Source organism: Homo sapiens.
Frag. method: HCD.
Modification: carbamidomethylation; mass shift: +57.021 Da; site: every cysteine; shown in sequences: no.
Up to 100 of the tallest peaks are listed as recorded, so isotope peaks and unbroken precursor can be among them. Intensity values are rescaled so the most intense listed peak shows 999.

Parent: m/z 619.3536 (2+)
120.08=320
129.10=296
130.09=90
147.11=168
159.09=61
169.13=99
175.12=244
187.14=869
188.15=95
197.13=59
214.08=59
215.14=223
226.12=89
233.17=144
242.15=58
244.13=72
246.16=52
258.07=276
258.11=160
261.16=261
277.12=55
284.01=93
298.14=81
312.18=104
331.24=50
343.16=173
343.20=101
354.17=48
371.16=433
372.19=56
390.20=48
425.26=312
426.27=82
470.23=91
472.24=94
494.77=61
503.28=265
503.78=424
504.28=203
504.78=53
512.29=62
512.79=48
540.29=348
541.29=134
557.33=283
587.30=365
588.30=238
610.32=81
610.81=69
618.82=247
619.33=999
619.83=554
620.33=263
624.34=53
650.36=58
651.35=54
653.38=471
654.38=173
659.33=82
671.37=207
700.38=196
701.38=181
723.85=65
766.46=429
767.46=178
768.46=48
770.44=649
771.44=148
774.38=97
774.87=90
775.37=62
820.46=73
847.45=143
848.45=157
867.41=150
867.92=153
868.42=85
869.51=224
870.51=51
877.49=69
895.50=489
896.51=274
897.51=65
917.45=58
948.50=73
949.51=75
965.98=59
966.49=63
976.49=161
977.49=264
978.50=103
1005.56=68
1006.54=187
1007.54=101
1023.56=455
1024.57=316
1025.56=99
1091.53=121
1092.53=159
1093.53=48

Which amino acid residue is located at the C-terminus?
Residue: arginine (R).

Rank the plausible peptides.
{"TLQELLDLHR": "99%"}

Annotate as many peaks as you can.
y1 175.12
a2 187.14
a2 iso1 188.15
b2-H2O 197.13
b2 215.14
y2 312.18
b3 343.20
y3 425.26
y3 iso1 426.27
b4 472.24
y8-H2O(2+) 503.28
y8-NH3(2+) 503.78
y8-NH3(2+) iso1 504.28
y8-NH3(2+) iso2 504.78
y8(2+) 512.29
y8(2+) iso1 512.79
y4 540.29
y4 iso1 541.29
y5 653.38
y5 iso1 654.38
y6 766.46
y6 iso1 767.46
y6 iso2 768.46
y7-H2O 877.49
y7 895.50
y7 iso1 896.51
y7 iso2 897.51
y8-H2O 1005.56
y8-NH3 1006.54
y8-NH3 iso1 1007.54
y8 1023.56
y8 iso1 1024.57
y8 iso2 1025.56
Looks chimeric with: RAPFDLFENK [z=2] - y1 147.11, y2 261.16, y3 390.20, b5 587.30, y5 650.36, b6 700.38, b7 847.45, b8 976.49